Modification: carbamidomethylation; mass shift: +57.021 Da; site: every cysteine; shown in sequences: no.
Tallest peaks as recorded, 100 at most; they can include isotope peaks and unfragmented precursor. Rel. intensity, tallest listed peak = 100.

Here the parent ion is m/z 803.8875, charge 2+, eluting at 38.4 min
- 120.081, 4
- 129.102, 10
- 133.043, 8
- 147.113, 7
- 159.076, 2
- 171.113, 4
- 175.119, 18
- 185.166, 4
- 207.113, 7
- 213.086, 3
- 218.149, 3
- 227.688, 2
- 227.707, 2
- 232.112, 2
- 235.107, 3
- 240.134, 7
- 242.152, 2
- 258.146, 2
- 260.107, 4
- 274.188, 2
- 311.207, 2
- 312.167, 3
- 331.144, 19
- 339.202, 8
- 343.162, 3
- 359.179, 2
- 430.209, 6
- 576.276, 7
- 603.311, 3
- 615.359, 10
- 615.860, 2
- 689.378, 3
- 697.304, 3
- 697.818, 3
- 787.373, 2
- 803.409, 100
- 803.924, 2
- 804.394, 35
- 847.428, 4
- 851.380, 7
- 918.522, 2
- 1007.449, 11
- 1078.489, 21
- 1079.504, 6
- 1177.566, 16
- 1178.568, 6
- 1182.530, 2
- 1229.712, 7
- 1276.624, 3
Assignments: 1078.49 (y10+); 331.14 (b3+); 175.12 (y1+); 1177.57 (y11+); 1007.45 (y9+); 133.04 (Imm-C(cam)); 576.28 (y5+); 430.21 (b4+); 1178.57 (y11+ 13C); 260.11 (internal CV); 171.11 (b2+); 847.43 (y8+); 1276.62 (y12+); 232.11 (internal CV-CO); 159.08 (internal GT)
Candidates, best first:
- VACVVACGTLSQADR [secure]
Modified residues: only the fixed ones
Calculated mass: 1605.7603 Da
Precursor mass error: +0.1 ppm
Explained intensity: 33%
Organism: Myxococcus xanthus
Neutral mass: 1605.760 Da
Residues whose order the peaks leave open: V1-A2, G8-L10, S11-D14

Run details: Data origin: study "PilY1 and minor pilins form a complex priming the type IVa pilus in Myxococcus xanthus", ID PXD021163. The sample was obtained from Myxococcus xanthus DK 1622. Experimental condition: strain: DK1622 derivative. The protease used was trypsin. Instrument for these spectra: Q Exactive.